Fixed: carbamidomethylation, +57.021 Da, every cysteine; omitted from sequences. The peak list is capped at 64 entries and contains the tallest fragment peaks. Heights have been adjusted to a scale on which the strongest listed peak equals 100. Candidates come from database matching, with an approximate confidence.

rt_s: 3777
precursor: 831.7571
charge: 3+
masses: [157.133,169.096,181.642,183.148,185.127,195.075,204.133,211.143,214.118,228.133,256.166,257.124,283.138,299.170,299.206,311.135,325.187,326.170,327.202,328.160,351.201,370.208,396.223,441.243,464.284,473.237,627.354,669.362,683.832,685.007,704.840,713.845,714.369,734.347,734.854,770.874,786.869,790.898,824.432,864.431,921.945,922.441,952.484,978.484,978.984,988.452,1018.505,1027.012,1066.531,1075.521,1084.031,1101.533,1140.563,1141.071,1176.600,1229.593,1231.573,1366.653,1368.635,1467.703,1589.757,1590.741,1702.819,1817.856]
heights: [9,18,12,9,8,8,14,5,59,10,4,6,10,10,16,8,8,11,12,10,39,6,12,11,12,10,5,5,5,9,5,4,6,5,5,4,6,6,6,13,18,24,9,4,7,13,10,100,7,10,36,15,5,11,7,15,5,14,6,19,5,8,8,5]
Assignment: AAALNPIDFITHQLCNSYIFGK (high)
Mods: only the fixed ones
Elemental formula: C114H173N29O32S
Calculated monoisotopic mass: 2492.2522 Da
Precursor error: -1.1 ppm
Backbone bonds with an ion: 17 of 21
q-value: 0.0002
Source protein: Protein YIM1 (YIM1, P28625)
Taxon: Saccharomyces cerevisiae
Residues whose order the peaks leave open: C15-N16, G21-K22
Ions assigned:
y2 204.13
y3 351.20
y4 464.28
y5 627.35
y6 714.37
y8 988.45
y9 1101.53
y10 1229.59
y11 1366.65
y11++ 683.83
y12 1467.70
y12++ 734.35
y13++ 790.90
y14++ 864.43
y15++ 921.95
y16++ 978.48
y17++ 1027.01
y18++ 1084.03
y19++ 1140.56
b3 214.12
b4 327.20
b5 441.24
y17-NH3++ 1018.51
y18-NH3++ 1075.52
a4 299.21
internal AL-CO 157.13
internal PI-CO 183.15
internal AL 185.13
internal PI 211.14
internal LN 228.13
internal AAL 256.17
internal ALN 299.17
internal LNP 325.19
internal PID 326.17
internal AALN 370.21
internal ALNP 396.22
internal PIDF 473.24
y12++ isotope 734.85
y15++ isotope 922.44
y16++ isotope 978.98
y19++ isotope 1141.07

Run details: Origin (species): Saccharomyces cerevisiae. Experimental condition: strain: BY4741; material: isolated vacuoles; genotype: vps35 deletion; time: stationary phase. Digestion enzyme: trypsin. Recorded with HCD fragmentation (instrument: Orbitrap Eclipse).